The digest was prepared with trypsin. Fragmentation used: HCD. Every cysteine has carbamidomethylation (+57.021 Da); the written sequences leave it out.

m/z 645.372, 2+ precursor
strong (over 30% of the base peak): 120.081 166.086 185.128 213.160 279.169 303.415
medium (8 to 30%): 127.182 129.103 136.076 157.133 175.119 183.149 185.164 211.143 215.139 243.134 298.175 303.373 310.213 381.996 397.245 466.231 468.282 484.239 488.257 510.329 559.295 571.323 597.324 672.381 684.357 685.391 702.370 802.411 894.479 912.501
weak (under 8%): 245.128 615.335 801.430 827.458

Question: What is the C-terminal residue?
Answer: Phenylalanine (F).

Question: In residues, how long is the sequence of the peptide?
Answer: Its length is 12 residues.

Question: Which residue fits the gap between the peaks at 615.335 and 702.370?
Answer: The residue matching the gap of 87.035 is serine (S), residue mass 87.032.

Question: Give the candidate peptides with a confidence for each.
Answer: ALESTISPIVIF (0.99)

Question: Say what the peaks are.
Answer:
immonium F	120.081
y1+	166.086
y2+	279.169
b2+	185.128
internal IV	213.160
internal SPIV	397.245
internal IV-CO	185.164
a2+	157.133
b7-H2O+	684.357
internal PIV	310.213
internal PI	211.143
internal ISP	298.175
b9+	912.501
b5-H2O+	484.239
b6-H2O+	597.324
internal LE	243.134
internal PI-CO	183.149
b7+	702.370
internal TI	215.139
b6+	615.335